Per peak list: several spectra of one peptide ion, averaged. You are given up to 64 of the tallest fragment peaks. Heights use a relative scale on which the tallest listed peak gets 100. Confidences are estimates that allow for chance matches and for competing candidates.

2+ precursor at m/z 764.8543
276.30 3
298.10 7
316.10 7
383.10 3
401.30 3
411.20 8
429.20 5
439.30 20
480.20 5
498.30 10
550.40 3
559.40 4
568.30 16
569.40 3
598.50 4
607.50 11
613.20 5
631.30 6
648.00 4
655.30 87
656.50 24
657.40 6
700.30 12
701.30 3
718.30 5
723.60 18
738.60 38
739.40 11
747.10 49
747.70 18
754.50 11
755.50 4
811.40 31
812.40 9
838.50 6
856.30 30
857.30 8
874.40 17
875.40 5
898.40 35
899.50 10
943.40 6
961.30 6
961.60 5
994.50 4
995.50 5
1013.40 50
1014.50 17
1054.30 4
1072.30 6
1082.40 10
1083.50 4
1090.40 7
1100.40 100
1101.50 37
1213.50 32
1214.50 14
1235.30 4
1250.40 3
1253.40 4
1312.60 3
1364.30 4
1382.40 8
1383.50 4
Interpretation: ESVLSDSGVSEYEK
Confidence: 99%
Formula: C64H101N15O28
Calculated mass: 1527.6940 Da
Bond coverage: 11 of 13
From protein: Vitellogenin-1 (VTG1, P87498)
Stretches of unproven order: E1-S2, E13-K14
Annotated peaks: 1100.40 y10, 655.30 y5, 1013.40 y9, 1101.50 y10+i, 898.40 y8, 1213.50 y11, 811.40 y7, 856.30 b9-H2O, 439.30 y3, 1014.50 y9+i, 874.40 b9, 568.30 y4, 1214.50 y11+i, 700.30 b7-H2O or y13^2, 754.50 y6, 607.50 y11^2, 899.50 y8+i, 498.30 b5-H2O, 1082.40 y10-H2O, 812.40 y7+i, 411.20 b4-H2O, 857.30 b9-H2O+i, 298.10 b3-H2O, 316.10 b3, 1090.40 b11, 961.30 b10, 631.30 b6, 943.40 b10-H2O, 995.50 y9-H2O, 429.20 b4, 718.30 b7, 613.20 b6-H2O, 875.40 b9+i, 1253.40 b12, 755.50 y6+i, 276.30 y2, 1312.60 y12, 401.30 a4, 569.40 y4+i

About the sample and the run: Species sampled: Gallus gallus. Fragmentation by CID. Fragments were measured at unit resolution, so match them within 0.5 m/z.